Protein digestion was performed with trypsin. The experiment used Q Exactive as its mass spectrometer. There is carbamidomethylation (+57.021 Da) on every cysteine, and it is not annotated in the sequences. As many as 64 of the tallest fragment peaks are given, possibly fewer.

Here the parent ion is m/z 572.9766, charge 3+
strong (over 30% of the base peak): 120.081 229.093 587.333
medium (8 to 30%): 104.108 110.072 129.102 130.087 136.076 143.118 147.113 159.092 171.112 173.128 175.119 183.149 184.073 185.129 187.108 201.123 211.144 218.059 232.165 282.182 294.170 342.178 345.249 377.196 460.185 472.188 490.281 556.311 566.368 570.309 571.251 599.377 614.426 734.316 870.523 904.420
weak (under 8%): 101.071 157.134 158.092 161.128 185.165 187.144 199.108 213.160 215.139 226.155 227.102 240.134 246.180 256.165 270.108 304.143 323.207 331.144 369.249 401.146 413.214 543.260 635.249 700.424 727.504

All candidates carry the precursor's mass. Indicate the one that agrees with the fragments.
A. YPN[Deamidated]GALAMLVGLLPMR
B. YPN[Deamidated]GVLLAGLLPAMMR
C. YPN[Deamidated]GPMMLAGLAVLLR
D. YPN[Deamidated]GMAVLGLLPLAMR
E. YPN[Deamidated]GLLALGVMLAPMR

YPN[Deamidated]GMAVLGLLPLAMR (D).

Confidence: probable, 90%
Annotation:
y1	175.119
y3	377.196
y4	490.281
y5	587.333
y5 2+	294.170
y6	700.424
y8	870.523
b6	635.249
b7	734.316
b9	904.420
y1-NH3	158.092
y5-NH3	570.309
internal-PN[Deamidated]G	270.108
internal-PLA	282.182
internal-PN[Deamidated]GM	401.146
internal-PN[Deamidated]GMA	472.188
internal-PN[Deamidated]GMAV	571.251
imm Y	136.076